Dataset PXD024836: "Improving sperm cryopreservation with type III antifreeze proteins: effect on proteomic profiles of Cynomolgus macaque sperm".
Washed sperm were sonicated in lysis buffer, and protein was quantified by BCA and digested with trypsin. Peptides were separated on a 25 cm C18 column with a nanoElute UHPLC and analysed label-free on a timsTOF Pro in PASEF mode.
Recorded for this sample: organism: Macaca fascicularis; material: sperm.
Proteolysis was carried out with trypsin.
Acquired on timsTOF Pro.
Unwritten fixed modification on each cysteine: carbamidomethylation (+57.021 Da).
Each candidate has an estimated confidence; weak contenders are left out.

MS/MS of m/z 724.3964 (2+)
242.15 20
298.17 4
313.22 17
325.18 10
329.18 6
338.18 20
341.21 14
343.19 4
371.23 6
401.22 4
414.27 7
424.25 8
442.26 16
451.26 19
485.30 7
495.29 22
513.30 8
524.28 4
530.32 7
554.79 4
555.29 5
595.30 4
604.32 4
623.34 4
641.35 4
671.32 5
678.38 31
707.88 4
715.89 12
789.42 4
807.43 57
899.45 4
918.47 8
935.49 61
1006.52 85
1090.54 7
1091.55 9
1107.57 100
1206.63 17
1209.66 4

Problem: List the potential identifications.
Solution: AGLVTAQENLLYR, high, 99%

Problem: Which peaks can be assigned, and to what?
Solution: y(9) at 1107.57; y(8) at 1006.52; y(7) at 935.49; y(6) at 807.43; y(5) at 678.38; b(6)-H2O at 495.29; y(2) at 338.18; b(3) at 242.15; y(3) at 451.26; a(4) at 313.22; y(10) at 1206.63; b(5) at 442.26; b(4) at 341.21; b(6) at 513.30; y(7)-NH3 at 918.47; b(5)-H2O at 424.25; a(6) at 485.30; y(9)-NH3 at 1090.54; internal GLVT at 371.23; b(7) at 641.35; y(10)-NH3++ at 595.30; y(6)-H2O at 789.42; b(7)-H2O at 623.34

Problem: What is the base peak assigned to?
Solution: The annotation at m/z 1107.57 is y(9), which stands for the last 9 residues (TAQENLLYR), charge 1+.